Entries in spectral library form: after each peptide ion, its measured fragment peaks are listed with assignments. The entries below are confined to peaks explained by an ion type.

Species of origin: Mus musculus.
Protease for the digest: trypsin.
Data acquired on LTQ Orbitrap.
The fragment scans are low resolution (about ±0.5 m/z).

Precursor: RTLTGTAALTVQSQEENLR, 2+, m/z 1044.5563
    402.3/0.233 y3
    531.4/0.386 y4
    701.5/0.113 b7
    772.5/0.191 b8
    875.4/0.182 y7
    885.6/0.293 b9
    986.7/0.328 b10
    987.7/0.104 b10 M+1
    1003.4/0.162 y8
    1035.7/1.000 parent-H2O^2+
    1057.7/0.143 a11
    1102.6/0.132 y9
    1203.8/0.180 y10
    1213.6/0.263 b12
    1214.8/0.175 b12 M+1
    1428.7/0.171 b14
    1458.8/0.121 y13
    1540.7/0.141 b15-NH3
    1557.9/0.662 b15
    1558.8/0.368 b15 M+1
    1616.9/0.161 y15
    1686.8/0.392 b16
    1687.9/0.353 b16 M+1
Match probability: 99%